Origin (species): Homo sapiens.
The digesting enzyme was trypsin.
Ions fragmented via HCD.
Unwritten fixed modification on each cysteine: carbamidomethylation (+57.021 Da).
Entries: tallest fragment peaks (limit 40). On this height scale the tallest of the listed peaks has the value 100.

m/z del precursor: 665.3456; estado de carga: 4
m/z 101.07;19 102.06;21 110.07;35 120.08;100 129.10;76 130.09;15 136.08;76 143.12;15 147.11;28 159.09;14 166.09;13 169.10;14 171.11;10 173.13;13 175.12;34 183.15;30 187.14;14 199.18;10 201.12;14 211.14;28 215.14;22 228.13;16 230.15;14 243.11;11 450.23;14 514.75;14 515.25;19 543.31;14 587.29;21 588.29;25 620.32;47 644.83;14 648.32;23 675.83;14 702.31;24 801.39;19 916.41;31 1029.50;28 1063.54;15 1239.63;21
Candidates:
* TKYNLDLTNLNQPLLDVDHTSSR isolated at M+1	highly likely, 90%
Modified residues: none; Calculated monoisotopic mass: 2656.3457 Da; Share of listed intensity explained: 59%; Bond coverage: 10 of 22; Protein match: Endoribonuclease Dicer (DICER1, Q9UPY3); Residues: 974-996; Observed mass: 2657.353 Da (M+1 peak); Residues whose order the peaks leave open: T1-K2, Y3-N9, L10-Q12, P13-L14, T20-S22
Marked peaks: 101.07 imm Q, 110.07 imm H, 136.08 imm Y, 175.12 y1, 183.15 int(PL-CO), 187.14 int(LT-CO), 211.14 int(PL), 215.14 int(LT), 228.13 int(NL), 230.15 b2, 243.11 int(NQ), 450.23 y4, 515.25 y9^2, 587.29 y5, 588.29 y5 isotope, 620.32 y11^2, 675.83 y12-NH3^2, 702.31 y6, 801.39 y7, 916.41 y8, 1029.50 y9, 1063.54 b9, 1239.63 y11